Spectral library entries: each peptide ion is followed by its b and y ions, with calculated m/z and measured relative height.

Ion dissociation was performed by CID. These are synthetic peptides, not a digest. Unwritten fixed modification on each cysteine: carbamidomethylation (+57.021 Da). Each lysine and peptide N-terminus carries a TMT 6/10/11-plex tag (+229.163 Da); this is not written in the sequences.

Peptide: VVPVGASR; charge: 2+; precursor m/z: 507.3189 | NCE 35
175.119(19.0) y1
195.608(1.0) y4++
245.143(12.0) y5++
262.151(4.0) y2
293.669(2.0) y6++
329.239(73.0) b1
333.188(4.0) y3
343.203(4.0) y7++
390.210(9.0) y4
428.307(89.0) b2
489.278(56.0) y5
525.360(6.0) b3
586.331(100.0) y6
624.428(32.0) b4
681.450(38.0) b5
685.399(86.0) y7
752.487(40.0) b6
839.519(34.0) b7

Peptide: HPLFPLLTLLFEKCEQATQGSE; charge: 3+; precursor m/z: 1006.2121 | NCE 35
367.229(5.0) b1
420.173(8.0) y4
467.789(2.0) b6++
521.220(12.0) y5
524.331(3.0) b7++
574.855(6.0) b8++
577.366(2.0) b3
592.257(11.0) y6
631.397(11.0) b9++
683.827(2.0) y10++
687.939(22.0) b10++
720.316(9.0) y7
724.434(8.0) b4
748.348(4.0) y11++
761.473(8.0) b11++
821.487(2.0) b5
821.883(6.0) y12++
825.995(12.0) b12++
849.358(5.0) y8
878.425(3.0) y13++
934.571(5.0) b6
985.491(19.0) y15++
1042.033(2.0) y16++
1047.655(2.0) b7
1084.639(22.0) b14++
1149.160(61.0) b15++
1213.190(87.0) b16++
1220.635(1.0) y19++
1248.708(100.0) b17++
1261.787(3.0) b9
1277.177(1.0) y20++
1299.232(64.0) b18++
1325.704(3.0) y21++
1363.261(12.0) b19++
1366.647(8.0) y10
1374.871(4.0) b10
1391.772(1.0) b20++
1495.690(4.0) y11
1521.939(1.0) b11
1642.758(9.0) y12
1650.982(2.0) b12
1755.842(1.0) y13

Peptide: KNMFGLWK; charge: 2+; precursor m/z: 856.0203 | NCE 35
376.276(75.0) y1
490.294(6.2) b4++
518.804(25.0) b5++
562.355(100.0) y2
575.346(18.8) b6++
587.428(59.4) b1
668.386(31.2) b7++
675.439(21.9) y3
701.471(50.0) b2
732.461(87.5) y4
832.512(50.0) b3
879.529(50.0) y5
979.580(50.0) b4
1010.569(34.4) y6
1036.601(50.0) b5
1124.612(84.4) y7
1149.685(84.4) b6
1335.765(68.8) b7

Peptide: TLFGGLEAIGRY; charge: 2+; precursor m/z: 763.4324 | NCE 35
331.218(16.0) b1
338.182(2.0) y2
354.687(2.0) y6++
395.204(7.0) y3
411.229(2.0) y7++
444.302(26.0) b2
508.288(9.0) y4
541.785(7.0) y10++
579.325(37.0) y5
591.370(36.0) b3
598.327(100.0) y11++
648.392(42.0) b4
672.896(59.0) b11++
705.413(26.0) b5
708.367(23.0) y6
818.497(16.0) b6
821.452(5.0) y7
878.473(11.0) y8
935.495(38.0) y9
947.540(48.0) b7
1018.577(23.0) b8
1082.563(37.0) y10
1131.661(18.0) b9
1188.683(5.0) b10
1195.647(19.0) y11

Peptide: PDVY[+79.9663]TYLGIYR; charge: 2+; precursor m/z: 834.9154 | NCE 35
327.223(2.0) b1
338.182(13.0) y2
442.250(100.0) b2
443.245(11.0) y7++
451.266(6.0) y3
508.288(43.0) y4
541.318(16.0) b3
564.760(16.0) y8++
621.372(21.0) y5
671.808(2.0) y10++
784.435(38.0) y6
885.483(18.0) y7
1048.459(26.0) b6
1128.513(21.0) y8
1161.543(41.0) b7
1218.565(23.0) b8
1227.581(90.0) y9
1331.649(28.0) b9
1342.608(8.0) y10
1494.712(21.0) b10

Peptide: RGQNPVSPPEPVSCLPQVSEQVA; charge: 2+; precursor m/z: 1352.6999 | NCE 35
571.351(3.4) b3
685.394(17.2) b4
782.447(4.6) b5
857.436(16.1) y8
867.943(2.3) b14++
881.515(32.2) b6
924.485(9.2) b15++
968.547(78.2) b7
970.520(5.7) y9
1037.041(28.7) b17++
1065.600(2.3) b8
1086.575(32.2) b18++
1130.091(6.9) b19++
1130.551(8.0) y10
1162.653(1.1) b9
1194.613(16.1) b20++
1217.583(4.6) y11
1258.642(73.6) b21++
1291.696(46.0) b10
1308.176(41.4) b22++
1316.651(3.4) y12
1413.704(13.8) y13
1487.817(18.4) b12
1542.747(1.1) y14
1574.849(4.6) b13
1639.800(5.7) y15
1734.880(5.7) b14
1736.852(100.0) y16
1823.884(18.4) y17
1847.964(39.1) b15

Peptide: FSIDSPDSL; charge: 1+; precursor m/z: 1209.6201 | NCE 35
377.239(4.0) b1
431.214(1.0) y4
464.271(9.0) b2
577.355(8.0) b3
692.382(100.0) b4
779.414(35.0) b5
833.389(1.0) y8
876.466(2.0) b6
991.493(72.0) b7
1078.525(13.0) b8

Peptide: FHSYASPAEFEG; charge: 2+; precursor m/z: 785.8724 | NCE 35
352.150(2.0) y3
377.239(1.0) b1
461.735(3.0) b6++
481.193(1.0) y4
510.261(3.0) b7++
514.298(5.0) b2
545.780(9.0) b8++
597.757(1.0) y11++
601.330(10.0) b3
610.301(76.0) b9++
649.283(27.0) y6
683.835(59.0) b10++
736.315(12.0) y7
748.356(100.0) b11++
764.393(17.0) b4
807.352(2.0) y8
835.430(23.0) b5
922.462(42.0) b6
970.415(1.0) y9
1057.447(2.0) y10
1090.552(8.0) b8
1219.594(12.0) b9
1366.663(2.0) b10

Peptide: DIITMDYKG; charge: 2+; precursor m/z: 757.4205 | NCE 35
345.197(33.0) b1
433.297(7.0) y2
458.281(31.0) b2
571.365(32.0) b3
596.361(100.0) y3
672.413(12.0) b4
711.387(19.0) y4
719.904(42.0) b8++
803.453(6.0) b5
842.428(17.0) y5
918.480(89.0) b6
943.476(46.0) y6
1056.560(29.0) y7
1081.544(8.0) b7
1169.644(16.0) y8

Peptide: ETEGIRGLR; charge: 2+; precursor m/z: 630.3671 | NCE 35
288.203(5.3) y2
336.219(5.3) y6++
345.224(19.3) y3
359.213(36.8) b1
400.741(1.8) y7++
451.264(31.6) y8++
458.258(28.1) b6++
460.260(10.5) b2
486.769(7.0) b7++
501.326(8.8) y4
543.311(56.2) b8++
589.303(100.0) b3
614.410(22.8) y5
646.325(10.5) b4
671.431(57.9) y6
759.409(17.5) b5
800.474(5.3) y7
901.521(35.1) y8
915.510(19.3) b6
972.531(3.5) b7
1085.615(36.8) b8

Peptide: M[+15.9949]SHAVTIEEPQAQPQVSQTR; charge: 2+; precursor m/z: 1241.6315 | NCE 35
377.206(2.1) b1
404.225(2.1) y3
491.257(8.3) y4
571.799(2.1) y10++
601.297(6.2) b3
672.334(16.7) b4
734.869(4.2) b11++
749.368(6.2) y13++
770.387(4.2) b12++
771.402(22.9) b5
815.437(100.0) y7
834.417(6.2) b13++
872.450(10.4) b6
882.943(8.3) b14++
905.968(8.3) y16++
941.487(2.1) y17++
943.496(22.9) y8
946.972(8.3) b15++
985.534(25.0) b7
996.507(8.3) b16++
1010.016(12.5) y18++
1014.533(20.8) y9
1040.023(6.2) b17++
1053.532(4.2) y19++
1104.052(10.4) b18++
1114.576(33.3) b8
1142.591(16.7) y10
1154.576(12.5) b19++
1243.619(6.2) b9
1368.687(39.6) y12
1468.730(4.2) b11
1497.729(47.9) y13
1539.767(10.4) b12
1610.813(18.8) y14
1667.826(25.0) b13
1711.861(50.0) y15
1810.929(22.9) y16
1881.966(20.8) y17
1892.937(2.1) b15

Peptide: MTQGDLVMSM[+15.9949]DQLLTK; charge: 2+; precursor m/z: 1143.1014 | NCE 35
361.211(5.3) b1
376.276(26.3) y1
462.258(5.3) b2
477.323(32.9) y2
590.407(39.5) y3
647.338(6.6) b4
656.346(17.1) y9++
703.492(11.8) y4
762.365(96.0) b5
819.936(1.3) y12++
831.550(100.0) y5
875.449(32.9) b6
912.476(5.3) y14++
946.577(31.6) y6
963.000(3.9) y15++
974.518(67.1) b7
1093.612(38.2) y7
1105.558(34.2) b8
1180.645(9.2) y8
1192.590(5.3) b9
1311.685(25.0) y9
1339.626(5.3) b10
1410.753(10.5) y10
1454.653(43.4) b11
1523.837(27.6) y11
1582.711(7.9) b12
1638.864(1.3) y12
1695.886(18.4) y13
1808.879(15.8) b14
1909.927(11.8) b15
1924.992(2.6) y15